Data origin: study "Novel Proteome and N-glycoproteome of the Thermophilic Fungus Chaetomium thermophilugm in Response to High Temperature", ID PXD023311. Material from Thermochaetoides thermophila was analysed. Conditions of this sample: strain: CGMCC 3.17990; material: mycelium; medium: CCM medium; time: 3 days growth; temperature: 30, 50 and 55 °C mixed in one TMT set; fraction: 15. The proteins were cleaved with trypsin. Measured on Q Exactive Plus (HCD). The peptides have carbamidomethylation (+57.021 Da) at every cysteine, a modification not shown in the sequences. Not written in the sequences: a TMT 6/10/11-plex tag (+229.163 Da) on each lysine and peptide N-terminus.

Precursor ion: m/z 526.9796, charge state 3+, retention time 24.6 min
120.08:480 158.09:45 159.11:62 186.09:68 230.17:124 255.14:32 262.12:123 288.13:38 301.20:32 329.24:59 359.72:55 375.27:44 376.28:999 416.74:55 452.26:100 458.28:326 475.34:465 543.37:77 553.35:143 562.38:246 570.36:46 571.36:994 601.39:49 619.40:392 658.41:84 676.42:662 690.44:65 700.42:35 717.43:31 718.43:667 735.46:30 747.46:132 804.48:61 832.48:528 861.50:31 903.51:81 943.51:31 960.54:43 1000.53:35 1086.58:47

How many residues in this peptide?
Residues: 11.

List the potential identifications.
1) VELFNAGGSVK - 0.99

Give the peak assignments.
immonium F (120.08); NA-CO internal (158.09); NA internal (186.09); tag ion (230.17); FN internal (262.12); y(4)-H2O²⁺ (301.20); b(1) (329.24); y(1) (376.28); b(2) (458.28); y(2) (475.34); a(3) (543.37); b(3)-H2O (553.35); y(3) (562.38); b(3) (571.36); y(4)-H2O (601.39); y(4) (619.40); y(5)-H2O (658.41); y(5) (676.42); a(4) (690.44); b(4)-H2O (700.42); b(4) (718.43); y(6) (747.46); a(5) (804.48); b(5) (832.48); y(7) (861.50); b(6) (903.51); b(7)-NH3 (943.51); b(7) (960.54); b(8)-NH3 (1000.53); b(9)-H2O (1086.58)

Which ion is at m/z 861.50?
m/z 861.50 = y(7); the last 7 residues (NAGGSVK), charge 1+.

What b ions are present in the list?
b1, b2, b3, b4, b5, b6 and b7.